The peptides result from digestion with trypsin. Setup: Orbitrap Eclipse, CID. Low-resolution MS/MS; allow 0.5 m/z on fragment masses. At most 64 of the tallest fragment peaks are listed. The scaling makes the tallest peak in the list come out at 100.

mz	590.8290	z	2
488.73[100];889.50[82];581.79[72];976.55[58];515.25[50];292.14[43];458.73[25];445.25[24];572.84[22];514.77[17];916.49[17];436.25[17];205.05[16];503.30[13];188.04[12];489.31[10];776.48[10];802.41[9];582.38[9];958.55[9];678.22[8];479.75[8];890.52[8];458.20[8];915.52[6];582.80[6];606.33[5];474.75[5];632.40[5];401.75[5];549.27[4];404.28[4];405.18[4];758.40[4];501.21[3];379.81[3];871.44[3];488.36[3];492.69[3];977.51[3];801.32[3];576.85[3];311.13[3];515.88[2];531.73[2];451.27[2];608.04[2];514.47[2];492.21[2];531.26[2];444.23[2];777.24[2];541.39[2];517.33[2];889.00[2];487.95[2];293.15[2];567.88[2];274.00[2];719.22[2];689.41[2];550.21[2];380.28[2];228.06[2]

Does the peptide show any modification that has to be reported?
Yes, a TMTpro tag on the N-terminus.

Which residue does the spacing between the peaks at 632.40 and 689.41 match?
The distance between the peaks is 57.01, which fits the residue mass of glycine (G), 57.02.

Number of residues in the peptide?
Number of residues: 8.

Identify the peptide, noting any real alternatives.
* (+304.21)-VVEGSLSW (very strong, 99%)

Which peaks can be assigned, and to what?
b6	889.50
precursor-H2O 2+	581.79
b7	976.55
y2	292.14
y1	205.05
b2	503.30
y1-NH3	188.04
b5	776.48
b7-H2O	958.55
y6	678.22
b6 M+1	890.52
b3	632.40
y5	549.27
b1	404.28
y3	405.18
b5-H2O	758.40
b6-H2O	871.44
b7 M+1	977.51
y5-H2O	531.26
b4	689.41
y5 M+1	550.21